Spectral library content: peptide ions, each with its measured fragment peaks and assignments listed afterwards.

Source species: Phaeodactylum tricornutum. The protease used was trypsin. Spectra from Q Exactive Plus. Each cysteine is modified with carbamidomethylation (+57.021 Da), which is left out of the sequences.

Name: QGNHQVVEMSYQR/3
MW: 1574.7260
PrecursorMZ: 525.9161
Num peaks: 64
147.112 220
155.081 117
157.133 182
158.092 137 a2
159.076 144
167.081 105
169.096 102
173.127 157
175.118 679 y1
183.112 115
185.091 138
201.123 168
223.107 114
226.118 106
240.133 98
260.195 101
274.121 420 b5-H2O(2+)
283.124 176 b5(2+)
286.150 177 y2-NH3
293.122 123
294.166 129
301.636 220
303.176 177 y2
309.657 155
310.149 321
318.663 212
323.655 170 b6-H2O(2+)
332.660 117 b6(2+)
387.703 105
419.178 109 b4-H2O
420.159 190 b4-NH3
437.188 175 b4
464.264 167
466.240 280 y3
489.274 112
509.747 126
529.247 112
536.253 111
547.239 114 b5-H2O
548.219 576 b5-NH3
553.270 905 y4
565.247 123 b5
573.265 179
573.787 102
576.309 148
591.278 246
604.298 126
619.295 125
631.301 106
646.302 169 b6-H2O
647.287 628 b6-NH3
664.314 252 b6
677.352 311
684.311 819 y5
687.304 509
695.328 233
732.392 99
746.352 172 b7-NH3
772.386 102
774.394 215
795.340 291 y6-H2O
813.352 999 y6
875.401 186 b8-NH3
912.420 370 y7
Posterior probability: 0.99

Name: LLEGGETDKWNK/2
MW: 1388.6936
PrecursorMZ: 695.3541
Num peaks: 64
101.071 41
102.055 84 imm(E)
110.071 32
120.081 63
129.102 389 y1-H2O
130.086 102 y1-NH3
136.076 66
147.113 121 y1
159.077 39 internal EG-CO
159.091 37 imm(W)
169.061 26 internal EG-H2O
175.119 62
187.071 80 internal EG
198.087 28
199.180 999 a2
209.092 23
215.139 89 internal LE-CO
226.118 60
227.175 397 b2
233.165 23
243.132 75 internal LE
244.092 46 internal EGG
244.129 78 y2-NH3
261.156 129 y2
272.170 24
300.155 27 internal LEG
345.139 23 internal GGET
345.175 35 internal TDK
355.124 45
356.218 26 b3
395.202 25
430.211 31 y3-NH3
438.161 25
447.234 111 y3
456.168 30
460.168 33
517.748 65 y9(2+)
531.252 27 internal TDKW
571.197 29
573.263 100 y10-H2O(2+)
575.329 129 y4
582.269 80 y10(2+)
638.811 59 y11(2+)
663.858 32
690.357 43 y5
717.305 32
756.336 23
774.339 63
791.402 75 y6
867.371 23
885.366 48
888.380 24
903.382 61
904.397 28
977.466 51 y8
999.419 23
1000.410 23
1016.478 35 y9-H2O
1017.447 53
1018.427 43
1034.489 205 y9
1145.522 80 y10-H2O
1163.532 202 y10
1276.604 24 y11
Posterior probability: 0.99

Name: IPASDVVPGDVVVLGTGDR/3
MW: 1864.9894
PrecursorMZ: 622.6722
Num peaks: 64
129.102 193
130.086 60
136.075 352
143.117 108 internal LG-CO
147.112 56
157.133 79
158.091 79 y1-NH3
159.075 91 internal AS
159.091 88
169.097 62 internal PA
171.112 66 internal LG
171.148 97 internal VV-CO
173.127 76
175.118 447 y1
185.128 63
185.164 169 internal VL-CO
187.106 47
199.143 57 internal VV
201.122 87
204.133 56
212.102 58
213.158 100 internal VL
244.091 85
270.107 325 internal PGD
315.128 56
330.139 52 y3-NH3
341.180 75
345.223 81
347.165 86 y3
369.174 118 internal VPGD
371.154 102 internal PASD
416.259 158
448.212 172 y4
468.239 57 internal PGDVV
470.222 125 internal PASDV
484.237 46 b5
487.220 85 y5-H2O
488.209 54 y5-NH3
505.234 999 y5
545.302 115
555.308 67 a6
569.289 292 internal PASDVV
578.324 53
583.304 170 b6
600.304 59 y6-H2O
601.296 47 y6-NH3
618.317 560 y6
646.349 379
654.381 87 a7
659.343 58
682.374 555 b7
699.370 77 y7-H2O
717.384 473 y7
739.427 59
745.418 202
746.412 44
816.452 315 y8
842.485 56
902.502 161
929.531 45
951.473 392 b10
1015.581 65
1050.542 360 b11
1149.609 103 b12
Posterior probability: 0.99

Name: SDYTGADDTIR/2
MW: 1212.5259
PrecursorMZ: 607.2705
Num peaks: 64
84.045 90
84.081 90
86.097 376 imm(L/I)
87.055 47
101.071 58
102.055 51
110.071 93
115.086 28
120.080 104
129.102 138
130.086 33
131.081 44 internal TG-CO
136.075 999 imm(Y)
143.117 35
147.112 43
155.081 30
157.060 85
157.133 199
158.092 27 y1-NH3
159.076 72 internal TG
159.112 53
171.112 35
175.071 70 a2
175.118 195 y1
185.128 340
187.106 39
192.101 52
199.106 29
203.065 126 b2
209.105 28
212.102 36 internal TGA-H2O
230.112 36 internal TGA
237.122 97 internal YT-CO
240.133 49
242.112 31
251.101 35
255.144 39
256.164 82
265.117 72 internal YT
272.171 56
288.201 41 y2
311.169 40
325.185 92
343.202 60
353.217 42
366.129 59 b3
389.249 130 y3
457.249 61
504.276 124 y4
528.287 53
599.323 188
619.301 90 y5
690.337 102 y6
714.349 73
716.356 33
747.359 492 y7
771.369 436
848.405 309 y8
858.383 27
859.396 30
870.439 119
957.469 124
1011.466 67 y9
1028.507 115
Posterior probability: 0.99

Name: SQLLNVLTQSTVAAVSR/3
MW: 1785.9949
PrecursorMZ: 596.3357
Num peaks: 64
129.102 408
130.049 149
130.085 189
136.075 999
143.081 185
143.118 211
147.112 343
155.117 183
157.133 105
158.092 103 y1-NH3
159.091 108
173.128 442
175.071 324
175.119 326 y1
181.060 126
183.113 129
183.148 134
185.055 121
185.128 128
187.143 164
188.071 170
197.128 151
201.123 223
203.065 107
211.143 117
215.138 250
216.097 435 b2
217.117 194
227.175 97
228.134 150
230.113 101
235.142 175
249.159 628
256.164 107
260.197 112
263.138 152
268.092 270
277.153 190
286.102 390
329.179 220 b3
341.218 112 internal LLN
432.255 230 y4
503.293 528 y5
536.307 99
552.302 134
554.797 358
578.270 117
602.360 245 y6
611.341 211
655.373 166 b6
680.399 176
692.870 221
703.406 170 y7
764.416 223
779.462 117
790.440 353 y8
835.454 366
849.399 111
908.509 145
918.499 136 y9
936.501 369
1019.541 160 y10
1037.544 164
1108.585 538
Posterior probability: 0.90